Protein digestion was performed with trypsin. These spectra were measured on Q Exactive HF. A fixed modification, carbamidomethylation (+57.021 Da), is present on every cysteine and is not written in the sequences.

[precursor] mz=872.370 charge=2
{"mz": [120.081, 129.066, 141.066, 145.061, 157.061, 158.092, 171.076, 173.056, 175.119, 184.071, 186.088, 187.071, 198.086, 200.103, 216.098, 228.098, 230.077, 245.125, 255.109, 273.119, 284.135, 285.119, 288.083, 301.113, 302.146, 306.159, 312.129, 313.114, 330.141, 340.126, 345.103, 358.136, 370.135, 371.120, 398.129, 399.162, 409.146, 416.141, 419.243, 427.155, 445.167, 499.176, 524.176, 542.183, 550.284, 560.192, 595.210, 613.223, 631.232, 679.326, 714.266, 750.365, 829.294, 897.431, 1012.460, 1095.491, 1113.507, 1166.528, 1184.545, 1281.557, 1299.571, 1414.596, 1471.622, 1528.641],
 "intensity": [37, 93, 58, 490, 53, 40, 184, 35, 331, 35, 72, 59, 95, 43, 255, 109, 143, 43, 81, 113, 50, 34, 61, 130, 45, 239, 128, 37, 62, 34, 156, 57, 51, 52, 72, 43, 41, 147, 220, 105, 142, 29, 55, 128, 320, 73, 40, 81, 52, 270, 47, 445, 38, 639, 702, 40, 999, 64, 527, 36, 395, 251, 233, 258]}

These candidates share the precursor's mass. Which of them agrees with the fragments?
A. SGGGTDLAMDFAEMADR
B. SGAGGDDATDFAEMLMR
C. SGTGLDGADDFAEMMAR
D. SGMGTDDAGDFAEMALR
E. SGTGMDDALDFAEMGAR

Candidate B: SGAGGDDATDFAEMLMR. Matching the b and y ions to the spectrum gives 2 for A, 21 for B, 2 for C, 2 for D and 2 for E.

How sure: 99%
Peaks accounted for:
- imm. F, 120.081
- internal-GA, 129.066
- b2, 145.061
- y1-NH3, 158.092
- internal-GD, 173.056
- y1, 175.119
- internal-GAG, 186.088
- internal-DA, 187.071
- b3-H2O, 198.086
- b3, 216.098
- internal-GGD, 230.077
- a4, 245.125
- b4-H2O, 255.109
- b4, 273.119
- internal-GDD, 288.083
- internal-AGGD, 301.113
- a5, 302.146
- y2, 306.159
- b5-H2O, 312.129
- b5, 330.141
- internal-GGDD, 345.103
- y3, 419.243
- b6-H2O, 427.155
- b6, 445.167
- b7-H2O, 542.183
- y4, 550.284
- b7, 560.192
- b8-H2O, 613.223
- b8, 631.232
- y5, 679.326
- b9-H2O, 714.266
- y6, 750.365
- b10-H2O, 829.294
- y7, 897.431
- y8, 1012.460
- y9-H2O, 1095.491
- y9, 1113.507
- y10-H2O, 1166.528
- y10, 1184.545
- y11-H2O, 1281.557
- y11, 1299.571
- y12, 1414.596
- y13, 1471.622
- y14, 1528.641